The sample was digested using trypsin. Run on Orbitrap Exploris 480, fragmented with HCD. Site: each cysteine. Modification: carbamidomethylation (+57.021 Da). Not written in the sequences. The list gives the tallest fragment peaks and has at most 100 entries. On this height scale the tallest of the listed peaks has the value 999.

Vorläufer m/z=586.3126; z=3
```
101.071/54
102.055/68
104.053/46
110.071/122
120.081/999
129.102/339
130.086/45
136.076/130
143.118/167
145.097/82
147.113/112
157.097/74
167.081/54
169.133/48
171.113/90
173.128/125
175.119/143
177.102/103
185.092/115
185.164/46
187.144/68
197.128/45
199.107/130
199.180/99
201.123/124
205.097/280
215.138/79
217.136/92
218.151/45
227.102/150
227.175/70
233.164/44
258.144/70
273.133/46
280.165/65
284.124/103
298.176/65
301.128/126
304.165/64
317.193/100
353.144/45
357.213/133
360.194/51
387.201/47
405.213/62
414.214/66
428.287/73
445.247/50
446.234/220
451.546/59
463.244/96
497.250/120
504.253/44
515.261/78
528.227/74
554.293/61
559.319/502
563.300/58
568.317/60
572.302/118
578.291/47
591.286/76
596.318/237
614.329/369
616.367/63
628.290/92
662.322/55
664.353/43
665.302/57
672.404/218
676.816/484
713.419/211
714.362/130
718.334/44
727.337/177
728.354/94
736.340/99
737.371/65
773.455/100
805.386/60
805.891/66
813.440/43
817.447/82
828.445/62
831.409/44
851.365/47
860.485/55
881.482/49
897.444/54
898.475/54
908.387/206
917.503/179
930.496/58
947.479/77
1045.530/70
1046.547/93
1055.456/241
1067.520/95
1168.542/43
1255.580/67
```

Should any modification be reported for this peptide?
No, none.

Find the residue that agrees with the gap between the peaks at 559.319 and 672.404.
Delta = 113.085; match: leucine or isoleucine (L/I) (residue mass 113.084).

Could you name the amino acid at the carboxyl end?
Arginine, i.e. R.

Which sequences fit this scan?
HYITVPEGSTILEAAR
Chance of being right: 0.99
Alternatives: none close

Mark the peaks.
imm E: 102.06
imm H: 110.07
imm Y: 136.08
y1: 175.12
a2: 273.13
y5^2: 280.17
internal PEG: 284.12
internal TVP: 298.18
b2: 301.13
y3: 317.19
b3: 414.21
y4: 446.23
b4-H2O: 497.25
b4: 515.26
y5: 559.32
y11-H2O^2: 563.30
y11^2: 572.30
b5-H2O: 596.32
b5: 614.33
y6: 672.40
y7: 773.46
y8: 860.49
b8: 897.44
y9: 917.50
y10: 1046.55
b10-H2O: 1067.52
Probable second peptide in the scan: FGVTPSIFGDASDCRK, charge 3, m/z 586.28; its peaks: y1 147.11, b2 205.10, b3 304.17, b4 405.21, y3 463.24, y5 665.30, y6 736.34, y7 851.37, y8 908.39, y9 1055.46, y10 1168.54, y11 1255.58